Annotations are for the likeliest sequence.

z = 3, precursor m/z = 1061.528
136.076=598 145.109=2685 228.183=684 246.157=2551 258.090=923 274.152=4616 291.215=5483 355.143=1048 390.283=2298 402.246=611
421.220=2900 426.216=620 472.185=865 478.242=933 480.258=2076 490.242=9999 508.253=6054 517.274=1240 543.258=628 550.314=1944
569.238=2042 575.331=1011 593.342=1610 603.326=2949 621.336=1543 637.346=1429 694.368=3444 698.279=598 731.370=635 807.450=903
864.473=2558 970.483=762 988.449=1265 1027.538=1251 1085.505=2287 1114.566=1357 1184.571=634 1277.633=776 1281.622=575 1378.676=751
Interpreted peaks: 291.215: y1 | 390.283: y2 | 550.314: y3 | 637.346: y4 | 694.368: y5 | 807.450: y6 | 864.473: y7 | 1027.538: y8 | 1114.566: y9 | 1277.633: y10 | 1378.676: y11 | 1184.571: y18++ | 1281.622: y20++ | 970.483: y23+++ | 274.152: b1 | 421.220: b2 | 508.253: b3 | 621.336: b4 | 490.242: b3-H2O | 603.326: b4-H2O | 246.157: a1 | 480.258: a3 | 593.342: a4 | 258.090: int PC[Carbamidomethyl] | 355.143: int PPC[Carbamidomethyl] | 402.246: int EK[iTRAQ4plex] | 472.185: int PC[Carbamidomethyl]VD | 517.274: int DEK[iTRAQ4plex] | 569.238: int PPC[Carbamidomethyl]VD | 698.279: int PPC[Carbamidomethyl]VDE | 136.076: immonium Y | 145.109: cleaved tag
Assignment: [iTRAQ4plex]-EFSLPPC[Carbamidomethyl]VDEK[iTRAQ4plex]DVTYSYGLGSC[Carbamidomethyl]VK[iTRAQ4plex]
ID confidence: confident, 99%
Also possible: none found
Modified residues: an iTRAQ 4-plex tag on the N-terminus, carbamidomethylation on C7, an iTRAQ 4-plex tag on K11, carbamidomethylation on C22 and an iTRAQ 4-plex tag on K24 | Molecular formula: C133[13C]9H220N31[15N]3O44S2 | Calculated monoisotopic mass: 3181.5677 Da | Explained intensity: 90% | Backbone bonds with an ion: 16 of 23 | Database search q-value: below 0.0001 | Species: Mus musculus | Neutral mass: 3181.562 Da | Order taken from the database: C7-V13

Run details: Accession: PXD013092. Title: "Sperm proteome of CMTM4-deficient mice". The sample was prepared from Mus musculus. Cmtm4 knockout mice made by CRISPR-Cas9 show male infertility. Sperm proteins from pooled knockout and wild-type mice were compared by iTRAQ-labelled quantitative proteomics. Sample details: material: sperm; itraq mix: Cmtm4 knockout and wild type. Protease: trypsin. Data were collected on Q Exactive.